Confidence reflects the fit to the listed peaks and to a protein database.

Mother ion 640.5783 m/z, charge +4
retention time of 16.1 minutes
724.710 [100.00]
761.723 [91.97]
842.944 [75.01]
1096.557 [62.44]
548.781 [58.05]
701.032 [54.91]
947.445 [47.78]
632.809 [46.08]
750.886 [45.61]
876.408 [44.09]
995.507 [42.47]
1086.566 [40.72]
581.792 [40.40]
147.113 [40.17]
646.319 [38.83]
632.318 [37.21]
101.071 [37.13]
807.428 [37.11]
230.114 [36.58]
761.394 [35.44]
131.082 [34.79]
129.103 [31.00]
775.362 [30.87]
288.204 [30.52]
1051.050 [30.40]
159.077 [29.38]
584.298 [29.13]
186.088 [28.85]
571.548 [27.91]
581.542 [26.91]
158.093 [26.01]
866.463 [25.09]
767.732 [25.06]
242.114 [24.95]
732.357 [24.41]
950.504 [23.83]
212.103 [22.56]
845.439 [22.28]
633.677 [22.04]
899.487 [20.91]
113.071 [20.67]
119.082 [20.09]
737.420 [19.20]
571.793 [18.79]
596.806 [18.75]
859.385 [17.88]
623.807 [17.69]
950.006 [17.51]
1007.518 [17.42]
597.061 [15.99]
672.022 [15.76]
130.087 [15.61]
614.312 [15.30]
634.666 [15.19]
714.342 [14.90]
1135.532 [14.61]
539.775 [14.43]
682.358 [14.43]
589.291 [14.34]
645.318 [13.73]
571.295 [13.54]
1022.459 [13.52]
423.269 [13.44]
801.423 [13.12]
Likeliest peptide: ASTQASDTIALHDRKDMTTLNAAK (very likely)
Modifications: none; Elemental formula: C105H179N33O39S; Error: +3.2 ppm; Share of listed intensity explained: 40%; Bond coverage: 11 of 23; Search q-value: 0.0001; Protein match: Acetyl-CoA C-acetyltransferase (MMP1212, Q6LXY2); Location: 238-261; Residues the ladder does not order: A1-S2, T3-Q4, D13-A23
Annotated peaks: 101.071 imm Q, 129.103 y1-H2O, 130.087 y1-NH3, 131.082 a2, 147.113 y1, 159.077 b2, 242.114 b3-H2O, 633.677 y17^3, 672.022 y18^3, 682.358 y12^2, 701.032 y19^3, 724.710 y20^3, 750.886 y13^2, 807.428 y14^2, 842.944 y15^2, 899.487 y16^2, 947.445 y9-NH3, 950.006 y17^2, 950.504 y17^2 iso1, 1007.518 y18^2, 1051.050 y19^2, 1086.566 y20^2
Probable co-eluting peptide: SNSKEVSLQATENEDIR, charge 3, m/z 640.65; its peaks: 288.204 y2, 645.318 b6, 646.319 y5, 732.357 b7, 775.362 y6, 845.439 b8, 876.408 y7

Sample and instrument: Species in the dataset: Nitratidesulfovibrio vulgaris str. Hildenborough and Methanococcus maripaludis S2. Experimental condition: treatment: monoculture; material: whole cells; medium: CCMA medium, anaerobic, 37 °C; time: stationary phase. The peptides result from digestion with trypsin. Measured on Orbitrap Exploris 480 (HCD).